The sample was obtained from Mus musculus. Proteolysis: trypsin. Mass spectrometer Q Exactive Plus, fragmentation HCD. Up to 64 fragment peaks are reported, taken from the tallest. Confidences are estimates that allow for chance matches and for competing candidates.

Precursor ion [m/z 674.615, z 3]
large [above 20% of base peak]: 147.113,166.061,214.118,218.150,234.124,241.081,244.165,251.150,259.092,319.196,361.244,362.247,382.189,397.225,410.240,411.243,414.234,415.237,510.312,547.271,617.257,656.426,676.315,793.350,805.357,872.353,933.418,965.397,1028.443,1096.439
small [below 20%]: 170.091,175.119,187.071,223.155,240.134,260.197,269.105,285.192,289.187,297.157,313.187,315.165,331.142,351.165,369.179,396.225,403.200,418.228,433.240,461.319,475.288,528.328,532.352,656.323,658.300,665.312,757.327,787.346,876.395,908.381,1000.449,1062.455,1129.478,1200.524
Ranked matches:
* EKEEGEEEEGAEEEEAAK (prob. 99%)
Calculated monoisotopic mass: 2020.8233 Da | Backbone bonds with an ion: 10 of 17 | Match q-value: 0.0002 | From protein: Neurofilament light polypeptide (Nefl, P08551) | Observed mass: 2020.823 Da
Interpreted peaks: 147.113 is y(1); 218.150 is y(2); 240.134 is b(2)-18; 289.187 is y(3); 369.179 is b(3)-18; 418.228 is y(4); 547.271 is y(5); 658.300 is y(6)-18; 676.315 is y(6); 787.346 is y(7)-18; 805.357 is y(7); 876.395 is y(8); 933.418 is y(9); 1062.455 is y(10)